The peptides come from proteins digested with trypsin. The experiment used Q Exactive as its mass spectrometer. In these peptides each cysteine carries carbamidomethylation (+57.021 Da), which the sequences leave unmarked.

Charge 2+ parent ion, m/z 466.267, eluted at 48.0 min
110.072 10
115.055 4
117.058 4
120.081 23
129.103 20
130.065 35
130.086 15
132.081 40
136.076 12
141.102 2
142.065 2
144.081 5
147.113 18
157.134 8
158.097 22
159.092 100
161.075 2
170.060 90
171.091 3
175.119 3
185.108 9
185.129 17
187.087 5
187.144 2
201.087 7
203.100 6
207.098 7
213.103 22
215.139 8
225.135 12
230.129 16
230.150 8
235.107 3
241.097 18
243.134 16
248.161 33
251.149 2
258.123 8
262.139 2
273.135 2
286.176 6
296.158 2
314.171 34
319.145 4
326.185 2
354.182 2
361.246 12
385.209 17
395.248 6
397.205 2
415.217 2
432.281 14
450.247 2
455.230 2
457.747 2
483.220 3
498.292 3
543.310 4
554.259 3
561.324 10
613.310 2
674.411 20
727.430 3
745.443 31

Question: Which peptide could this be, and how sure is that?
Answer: WALEALTK - 99%

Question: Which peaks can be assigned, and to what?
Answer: {"129.103": "y1-18", "130.086": "y1-17", "147.113": "y1", "159.092": "Imm-W", "230.129": "a2", "230.150": "y2-18", "248.161": "y2", "258.123": "b2", "286.176": "int(ALT)", "296.158": "int(ALE-18)", "314.171": "int(ALE)", "361.246": "y3", "385.209": "int(ALEA)", "415.217": "int(EALT)", "432.281": "y4", "457.747": "parent-17^2+", "543.310": "y5-18", "561.324": "y5", "674.411": "y6", "727.430": "y7-18", "745.443": "y7"}

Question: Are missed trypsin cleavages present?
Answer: Missed cleavages: none.